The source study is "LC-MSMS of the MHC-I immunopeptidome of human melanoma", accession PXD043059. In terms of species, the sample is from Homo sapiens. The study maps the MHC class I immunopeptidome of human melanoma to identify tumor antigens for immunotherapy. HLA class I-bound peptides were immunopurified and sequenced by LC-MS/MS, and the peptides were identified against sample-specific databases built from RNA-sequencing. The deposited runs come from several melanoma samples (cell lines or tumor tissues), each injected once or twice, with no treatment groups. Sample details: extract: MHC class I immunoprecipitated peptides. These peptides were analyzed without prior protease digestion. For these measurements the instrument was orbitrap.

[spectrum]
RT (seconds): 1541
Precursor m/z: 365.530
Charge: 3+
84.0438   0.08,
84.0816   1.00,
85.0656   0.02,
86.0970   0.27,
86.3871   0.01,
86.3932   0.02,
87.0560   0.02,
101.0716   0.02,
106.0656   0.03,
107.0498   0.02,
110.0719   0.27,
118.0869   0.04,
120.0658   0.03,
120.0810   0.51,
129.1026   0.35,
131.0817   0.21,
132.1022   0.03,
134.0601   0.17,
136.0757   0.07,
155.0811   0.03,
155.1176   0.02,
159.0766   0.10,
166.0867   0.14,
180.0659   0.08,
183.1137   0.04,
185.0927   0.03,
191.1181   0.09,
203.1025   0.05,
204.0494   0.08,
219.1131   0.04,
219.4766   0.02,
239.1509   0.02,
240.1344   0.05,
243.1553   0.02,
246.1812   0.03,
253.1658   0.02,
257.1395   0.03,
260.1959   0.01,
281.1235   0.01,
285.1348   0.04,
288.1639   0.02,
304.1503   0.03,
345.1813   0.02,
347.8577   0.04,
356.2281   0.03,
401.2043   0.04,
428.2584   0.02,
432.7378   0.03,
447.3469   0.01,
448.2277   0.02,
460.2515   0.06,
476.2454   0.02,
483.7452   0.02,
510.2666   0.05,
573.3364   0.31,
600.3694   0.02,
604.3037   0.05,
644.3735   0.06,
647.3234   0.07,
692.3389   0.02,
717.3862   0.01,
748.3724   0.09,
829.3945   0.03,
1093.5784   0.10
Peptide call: KAFTHRSTF
Confidence: 0.99
Monoisotopic mass: 1093.5669 Da
Share of listed intensity explained: 42%
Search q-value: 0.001
Order not fixed by the main ion series: R6-T8
Ion assignments: immonium K-NH3 (84.0816); immonium F (120.0810); immonium H (110.0719); y1 (166.0867); y6 (748.3724); y5 (647.3234); y4 (510.2666); b2-NH3 (183.1137); y7++ (448.2277); y8++ (483.7452)